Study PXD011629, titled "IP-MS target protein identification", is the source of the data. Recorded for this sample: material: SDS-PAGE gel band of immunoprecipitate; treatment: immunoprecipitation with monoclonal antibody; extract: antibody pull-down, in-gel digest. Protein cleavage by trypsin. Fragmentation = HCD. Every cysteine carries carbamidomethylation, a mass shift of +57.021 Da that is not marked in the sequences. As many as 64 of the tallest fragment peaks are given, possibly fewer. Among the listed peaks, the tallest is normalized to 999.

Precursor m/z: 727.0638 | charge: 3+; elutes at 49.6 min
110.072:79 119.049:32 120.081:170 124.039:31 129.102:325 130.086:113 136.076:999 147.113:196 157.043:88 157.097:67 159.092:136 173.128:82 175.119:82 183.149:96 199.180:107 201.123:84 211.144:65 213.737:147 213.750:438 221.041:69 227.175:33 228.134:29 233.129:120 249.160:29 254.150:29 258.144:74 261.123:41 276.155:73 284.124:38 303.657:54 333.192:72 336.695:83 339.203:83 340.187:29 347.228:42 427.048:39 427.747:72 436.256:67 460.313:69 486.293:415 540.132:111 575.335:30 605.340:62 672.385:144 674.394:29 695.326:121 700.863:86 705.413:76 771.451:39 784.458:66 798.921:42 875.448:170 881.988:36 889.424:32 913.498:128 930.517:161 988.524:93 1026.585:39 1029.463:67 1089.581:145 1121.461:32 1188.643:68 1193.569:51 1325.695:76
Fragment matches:
110.07  imm H
129.10  a2
130.09  y1-NH3
136.08  imm Y
147.11  y1
157.10  b2
173.13  internal-VT-CO
183.15  internal-PI-CO
201.12  internal-VT
211.14  internal-PI
228.13  internal-QV
233.13  internal-YP-CO
261.12  internal-YP
339.20  internal-PIQ
347.23  y3
436.26  internal-PPIQ
460.31  y4
575.34  y5
672.39  b13-H2O^2
674.39  internal-PIQVHV
875.45  y8
881.99  y16^2
930.52  y17^2
988.52  y9
1089.58  y10
1188.64  y11
1325.70  y12
Candidate: GVYPPIQVHVTLGNEDLTVK
How sure: confident, 99%
Mods: none; Molecular formula: C99H159N25O30; Monoisotopic mass: 2178.1685 Da; Error: +0.5 ppm; Matched intensity: 52%; Bond coverage: 12 of 19; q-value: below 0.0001; Protein: [Pyruvate dehydrogenase (acetyl-transferring)] kinase isozyme 1, mitochondrial (PDK1, Q15118); Residues: 296-315; Species: Homo sapiens; Stretches of unproven order: G1-V2, P5-V8, G13-E15, T18-V19